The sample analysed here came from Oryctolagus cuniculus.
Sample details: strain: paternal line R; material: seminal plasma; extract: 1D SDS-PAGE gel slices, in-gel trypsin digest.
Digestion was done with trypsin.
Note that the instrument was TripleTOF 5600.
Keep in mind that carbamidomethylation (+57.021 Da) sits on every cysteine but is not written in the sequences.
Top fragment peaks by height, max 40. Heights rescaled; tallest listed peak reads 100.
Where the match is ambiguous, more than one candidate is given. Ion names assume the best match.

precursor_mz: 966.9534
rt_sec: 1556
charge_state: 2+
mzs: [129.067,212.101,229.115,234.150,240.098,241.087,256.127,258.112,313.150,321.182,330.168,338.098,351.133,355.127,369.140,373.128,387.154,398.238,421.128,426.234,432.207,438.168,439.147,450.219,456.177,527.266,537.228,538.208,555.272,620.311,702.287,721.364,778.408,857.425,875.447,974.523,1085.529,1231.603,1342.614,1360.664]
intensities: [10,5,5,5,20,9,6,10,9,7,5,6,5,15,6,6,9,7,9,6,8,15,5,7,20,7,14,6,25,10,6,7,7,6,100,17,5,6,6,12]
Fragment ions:
ion	m/z
y3 +SSK	321.18
y4 +E	450.22
y7 +TGL	721.36
y8 +G	778.41
y9 +P	875.45
y10 +V	974.52
y12 +EQ	1231.60
y13 +E	1360.66
b2 +EQ	258.11
b6	702.29
y4-H2O	432.21
y9-H2O	857.43
y11-NH3	1085.53
b2-H2O	240.10
b3-H2O	355.13
b4-H2O	456.18
int. PGTG	313.15
int. TVE	330.17
int. EEQ-H2O	369.14
int. EEQ	387.15
int. PGTGL	426.23
Proposed peptides:
- EQDTVEEQVPGTGLESSK: almost certain, 99%
Mods: none
Calculated mass: 1931.8960 Da
Precursor mass error: -1.9 ppm
Share of listed intensity explained: 64%
Bonds covered: 9 of 17
Observed mass: 1931.892 Da